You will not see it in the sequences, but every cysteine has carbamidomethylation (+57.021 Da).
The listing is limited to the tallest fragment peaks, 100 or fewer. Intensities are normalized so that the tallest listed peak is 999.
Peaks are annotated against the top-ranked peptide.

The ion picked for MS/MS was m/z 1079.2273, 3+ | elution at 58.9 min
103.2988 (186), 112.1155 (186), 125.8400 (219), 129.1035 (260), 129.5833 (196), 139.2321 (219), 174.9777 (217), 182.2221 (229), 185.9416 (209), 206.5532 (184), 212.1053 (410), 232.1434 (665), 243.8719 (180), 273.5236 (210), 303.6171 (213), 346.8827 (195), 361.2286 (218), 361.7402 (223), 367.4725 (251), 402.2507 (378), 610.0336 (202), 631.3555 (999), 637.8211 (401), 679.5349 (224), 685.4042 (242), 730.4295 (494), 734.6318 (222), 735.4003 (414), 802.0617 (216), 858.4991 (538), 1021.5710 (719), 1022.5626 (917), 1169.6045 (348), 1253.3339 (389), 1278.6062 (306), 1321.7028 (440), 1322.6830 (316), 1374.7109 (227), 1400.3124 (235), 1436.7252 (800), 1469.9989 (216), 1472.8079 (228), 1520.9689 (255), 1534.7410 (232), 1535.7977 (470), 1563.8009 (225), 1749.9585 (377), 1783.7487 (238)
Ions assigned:
* 232.1434 = y2 +GR
* 402.2507 = y4 +GI
* 631.3555 = y6 +TQ
* 730.4295 = y7 +V
* 637.8211 = b12++
Matches:
- VMKEFVGGNTPNVLTLVDNWYQVTQGIGR: 0.60
- something unlisted: 0.40
Observed mass: 3234.660 Da

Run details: Source species: Homo sapiens. Proteolysis was carried out with trypsin. The data were collected using HCD fragmentation.